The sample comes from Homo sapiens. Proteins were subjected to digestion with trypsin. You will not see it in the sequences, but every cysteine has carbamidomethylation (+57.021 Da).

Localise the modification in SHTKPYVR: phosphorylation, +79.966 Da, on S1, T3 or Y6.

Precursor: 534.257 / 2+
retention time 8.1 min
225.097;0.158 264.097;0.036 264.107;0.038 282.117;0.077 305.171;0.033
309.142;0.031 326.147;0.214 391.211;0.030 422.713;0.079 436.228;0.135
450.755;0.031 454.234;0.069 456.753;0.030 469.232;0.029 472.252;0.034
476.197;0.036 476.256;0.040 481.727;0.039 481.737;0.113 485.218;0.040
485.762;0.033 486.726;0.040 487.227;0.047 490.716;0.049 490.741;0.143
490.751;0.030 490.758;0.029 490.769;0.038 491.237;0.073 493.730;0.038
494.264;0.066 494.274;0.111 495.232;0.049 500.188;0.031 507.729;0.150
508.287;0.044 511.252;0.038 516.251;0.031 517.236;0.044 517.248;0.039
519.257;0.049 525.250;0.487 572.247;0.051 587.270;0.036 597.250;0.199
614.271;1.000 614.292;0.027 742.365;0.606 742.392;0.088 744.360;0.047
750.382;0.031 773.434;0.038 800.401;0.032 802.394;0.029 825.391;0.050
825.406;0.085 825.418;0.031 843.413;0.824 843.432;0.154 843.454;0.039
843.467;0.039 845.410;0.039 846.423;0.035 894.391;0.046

Checked against b3 at 326.147, y4 at 614.271 and y5 at 742.365: Y6 fits, no fit for T3. The ion evidence from y4 at 614.271, y5 at 742.365 and y6 at 843.413 matches a modified Y6 and not a modification on S1. site: Y6 | peptide: SHTKPY(ph)VR.

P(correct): 98%
What each peak is:
ion	m/z
b2	225.10
b3	326.15
b4-18	436.23
y7-18^2	481.74
y7^2	490.74
y3-17	500.19
prec-18^2	525.25
y4-17	597.25
y4	614.27
y5	742.37
y6-18	825.41
y6	843.41